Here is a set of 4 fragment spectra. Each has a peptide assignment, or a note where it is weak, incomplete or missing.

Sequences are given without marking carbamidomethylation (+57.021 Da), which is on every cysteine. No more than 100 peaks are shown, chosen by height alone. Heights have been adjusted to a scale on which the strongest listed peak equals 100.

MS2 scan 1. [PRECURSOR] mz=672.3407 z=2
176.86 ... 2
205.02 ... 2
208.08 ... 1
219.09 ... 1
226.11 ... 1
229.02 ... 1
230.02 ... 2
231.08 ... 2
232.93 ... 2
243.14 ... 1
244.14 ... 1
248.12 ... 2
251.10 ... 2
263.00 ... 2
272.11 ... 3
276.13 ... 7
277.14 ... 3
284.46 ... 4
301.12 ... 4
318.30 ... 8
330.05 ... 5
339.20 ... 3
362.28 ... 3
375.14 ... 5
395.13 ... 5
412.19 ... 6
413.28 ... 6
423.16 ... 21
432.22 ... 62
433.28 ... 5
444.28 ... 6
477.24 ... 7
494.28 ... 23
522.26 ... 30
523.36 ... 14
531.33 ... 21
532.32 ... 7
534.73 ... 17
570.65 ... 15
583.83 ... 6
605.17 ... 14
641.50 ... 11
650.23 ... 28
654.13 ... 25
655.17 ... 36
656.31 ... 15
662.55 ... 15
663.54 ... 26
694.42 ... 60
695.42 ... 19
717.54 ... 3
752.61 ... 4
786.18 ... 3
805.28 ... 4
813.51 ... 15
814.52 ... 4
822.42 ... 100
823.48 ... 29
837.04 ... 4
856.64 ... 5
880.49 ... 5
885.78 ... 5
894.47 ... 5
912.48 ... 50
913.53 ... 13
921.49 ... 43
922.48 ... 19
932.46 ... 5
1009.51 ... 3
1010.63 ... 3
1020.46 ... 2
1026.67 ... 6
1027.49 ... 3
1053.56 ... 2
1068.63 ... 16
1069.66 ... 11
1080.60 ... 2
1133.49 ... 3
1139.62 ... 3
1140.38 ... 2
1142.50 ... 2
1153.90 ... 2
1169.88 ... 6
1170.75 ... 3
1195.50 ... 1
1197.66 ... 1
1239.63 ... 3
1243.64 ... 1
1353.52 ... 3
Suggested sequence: GFAFVQYVNE[+14.0157]R, probability 0.90
Protein: Heterogeneous nuclear ribonucleoproteins C1/C2 (HNRNPC, P07910)
Protein's organism: Homo sapiens
Ions assigned: 248.12 [a3]; 276.13 [b3]; 301.12 [y2-NH3]; 318.30 [y2]; 395.13 [a4]; 423.16 [b4]; 432.22 [y3]; 433.28 [y3 isotope]; 494.28 [a5]; 522.26 [b5]; 523.36 [b5 isotope]; 531.33 [y4]; 532.32 [y4 isotope]; 534.73 [y8++]; 570.65 [y9++]; 650.23 [b6]; 663.54 [p-H2O++]; 694.42 [y5]; 695.42 [y5 isotope]; 813.51 [b7]; 814.52 [b7 isotope]; 822.42 [y6]; 823.48 [y6 isotope]; 894.47 [b8-H2O]; 912.48 [b8]; 913.53 [b8 isotope]; 921.49 [y7]; 922.48 [y7 isotope]; 1009.51 [b9-NH3]; 1068.63 [y8]; 1069.66 [y8 isotope]; 1139.62 [y9]

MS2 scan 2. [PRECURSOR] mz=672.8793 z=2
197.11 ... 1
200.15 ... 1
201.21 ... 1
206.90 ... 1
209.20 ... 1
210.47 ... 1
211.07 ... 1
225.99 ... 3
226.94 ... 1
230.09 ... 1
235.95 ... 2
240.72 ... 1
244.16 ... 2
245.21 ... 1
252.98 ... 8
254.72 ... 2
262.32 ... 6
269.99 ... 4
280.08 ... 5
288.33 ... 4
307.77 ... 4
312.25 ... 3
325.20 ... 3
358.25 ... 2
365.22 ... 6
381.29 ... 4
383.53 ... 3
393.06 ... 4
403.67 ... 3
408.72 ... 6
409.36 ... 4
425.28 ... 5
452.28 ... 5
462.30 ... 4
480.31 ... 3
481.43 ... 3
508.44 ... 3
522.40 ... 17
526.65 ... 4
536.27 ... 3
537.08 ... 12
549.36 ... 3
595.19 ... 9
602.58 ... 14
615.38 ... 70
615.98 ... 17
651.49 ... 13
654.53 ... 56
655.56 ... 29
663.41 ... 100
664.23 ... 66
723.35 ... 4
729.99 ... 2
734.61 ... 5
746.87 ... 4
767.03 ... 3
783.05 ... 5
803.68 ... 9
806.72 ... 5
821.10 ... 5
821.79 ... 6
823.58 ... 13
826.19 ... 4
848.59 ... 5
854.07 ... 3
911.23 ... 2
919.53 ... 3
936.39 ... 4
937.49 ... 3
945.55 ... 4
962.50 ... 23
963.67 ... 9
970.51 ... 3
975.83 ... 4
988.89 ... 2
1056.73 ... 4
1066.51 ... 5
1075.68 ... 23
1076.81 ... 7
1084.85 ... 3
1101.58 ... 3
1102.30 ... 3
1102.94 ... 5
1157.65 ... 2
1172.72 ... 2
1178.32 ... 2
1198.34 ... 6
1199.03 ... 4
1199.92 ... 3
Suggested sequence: [+26.0157]-DKLNNLVLFDK, probability 0.80
Ions assigned: 252.98 [b2-NH3]; 262.32 [y2]; 365.22 [b3-H2O]; 409.36 [y3]; 480.31 [b4-NH3]; 522.40 [y4]; 602.58 [y10++]; 663.41 [p-H2O++]; 734.61 [y6]; 823.58 [b7]; 848.59 [y7]; 919.53 [b8-NH3]; 945.55 [y8-NH3]; 962.50 [y8]; 963.67 [y8 isotope]; 1075.68 [y9]; 1076.81 [y9 isotope]

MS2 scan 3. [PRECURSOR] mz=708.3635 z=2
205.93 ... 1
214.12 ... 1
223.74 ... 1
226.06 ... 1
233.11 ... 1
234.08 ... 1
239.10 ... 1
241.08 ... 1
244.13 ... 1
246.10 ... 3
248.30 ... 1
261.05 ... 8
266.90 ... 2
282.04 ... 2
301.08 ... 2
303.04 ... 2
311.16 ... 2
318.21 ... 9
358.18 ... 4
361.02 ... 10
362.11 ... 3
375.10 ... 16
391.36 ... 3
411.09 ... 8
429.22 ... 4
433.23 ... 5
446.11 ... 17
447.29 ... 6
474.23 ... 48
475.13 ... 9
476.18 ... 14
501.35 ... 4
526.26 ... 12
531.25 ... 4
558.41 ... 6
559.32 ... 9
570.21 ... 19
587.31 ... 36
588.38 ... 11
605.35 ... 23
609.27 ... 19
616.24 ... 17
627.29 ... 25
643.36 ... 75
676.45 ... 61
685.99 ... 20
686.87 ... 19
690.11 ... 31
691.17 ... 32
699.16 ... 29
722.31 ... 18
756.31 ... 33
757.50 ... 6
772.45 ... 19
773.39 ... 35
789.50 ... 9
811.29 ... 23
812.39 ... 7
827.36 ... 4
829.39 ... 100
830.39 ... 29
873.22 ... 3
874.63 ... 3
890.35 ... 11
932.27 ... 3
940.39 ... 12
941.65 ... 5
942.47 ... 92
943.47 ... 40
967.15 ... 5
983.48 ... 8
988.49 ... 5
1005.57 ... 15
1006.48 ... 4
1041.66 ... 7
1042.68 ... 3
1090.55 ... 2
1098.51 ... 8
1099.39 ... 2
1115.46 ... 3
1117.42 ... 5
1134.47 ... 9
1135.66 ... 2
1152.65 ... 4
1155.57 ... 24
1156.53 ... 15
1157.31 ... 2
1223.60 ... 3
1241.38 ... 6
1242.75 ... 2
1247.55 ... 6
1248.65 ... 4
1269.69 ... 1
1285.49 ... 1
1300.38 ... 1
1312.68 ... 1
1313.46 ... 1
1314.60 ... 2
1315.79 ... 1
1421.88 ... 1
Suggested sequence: IM[+15.9949]NVIGEPIDE[+14.0157]R, probability 0.90
Protein: ATP synthase F(1) complex subunit beta, mitochondrial (ATP5F1B, P06576)
Protein's organism: Homo sapiens
Ions assigned: 233.11 [a2]; 261.05 [b2]; 318.21 [y2]; 358.18 [b3-NH3]; 375.10 [b3]; 433.23 [y3]; 474.23 [b4]; 475.13 [b4 isotope]; 559.32 [a5]; 570.21 [b5-NH3]; 587.31 [b5]; 588.38 [b5 isotope]; 627.29 [b6-NH3]; 643.36 [y5]; 699.16 [p-H2O++]; 756.31 [b7-NH3]; 757.50 [b7-NH3 isotope]; 772.45 [y6]; 773.39 [b7]; 811.29 [y7-H2O]; 829.39 [y7]; 830.39 [y7 isotope]; 942.47 [y8]; 943.47 [y8 isotope]; 983.48 [b9]; 1041.66 [y9]; 1042.68 [y9 isotope]; 1098.51 [b10]; 1099.39 [b10 isotope]; 1155.57 [y10]; 1156.53 [y10 isotope]; 1223.60 [b11-H2O]

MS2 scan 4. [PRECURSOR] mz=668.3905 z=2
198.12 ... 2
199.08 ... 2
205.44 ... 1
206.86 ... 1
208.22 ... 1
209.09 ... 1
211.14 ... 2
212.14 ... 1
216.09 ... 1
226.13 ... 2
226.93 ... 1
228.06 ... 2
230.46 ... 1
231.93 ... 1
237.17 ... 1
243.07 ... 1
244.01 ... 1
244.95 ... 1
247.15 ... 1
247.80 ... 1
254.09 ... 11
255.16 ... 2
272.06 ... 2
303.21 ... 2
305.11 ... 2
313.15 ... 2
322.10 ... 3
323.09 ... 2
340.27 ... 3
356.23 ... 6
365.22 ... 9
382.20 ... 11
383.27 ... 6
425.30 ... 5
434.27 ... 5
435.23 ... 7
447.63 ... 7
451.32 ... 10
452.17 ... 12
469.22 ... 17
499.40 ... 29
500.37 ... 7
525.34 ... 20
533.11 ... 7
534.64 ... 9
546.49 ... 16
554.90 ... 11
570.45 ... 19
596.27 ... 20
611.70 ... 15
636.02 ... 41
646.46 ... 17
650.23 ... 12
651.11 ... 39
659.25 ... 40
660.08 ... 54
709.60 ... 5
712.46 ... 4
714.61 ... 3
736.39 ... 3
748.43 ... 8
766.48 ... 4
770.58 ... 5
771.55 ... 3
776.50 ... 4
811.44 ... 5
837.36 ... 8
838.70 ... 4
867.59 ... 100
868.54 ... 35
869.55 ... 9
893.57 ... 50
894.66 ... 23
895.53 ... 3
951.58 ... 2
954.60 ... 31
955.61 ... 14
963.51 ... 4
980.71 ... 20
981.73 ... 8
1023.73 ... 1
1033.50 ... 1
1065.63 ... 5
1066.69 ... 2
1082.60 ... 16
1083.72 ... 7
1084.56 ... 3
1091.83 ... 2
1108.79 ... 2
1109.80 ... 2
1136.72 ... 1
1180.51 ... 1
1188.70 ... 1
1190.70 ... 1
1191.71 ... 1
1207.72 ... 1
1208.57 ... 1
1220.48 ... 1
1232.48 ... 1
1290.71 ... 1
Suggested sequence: not identified

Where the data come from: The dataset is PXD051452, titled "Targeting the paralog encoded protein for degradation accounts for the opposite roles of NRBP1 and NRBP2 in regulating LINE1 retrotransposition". The sample material stems from Homo sapiens. The study asks how the paralogous pseudokinases NRBP1 and NRBP2 regulate LINE1 retrotransposition. Endogenous NRBP1/2 was immunoprecipitated from MCF-7 cells with an antibody recognising both proteins and compared with a normal rabbit IgG control, in three replicates, to define the interactome. Digested with trypsin. Fragments were measured at unit resolution, so match them within 0.5 m/z.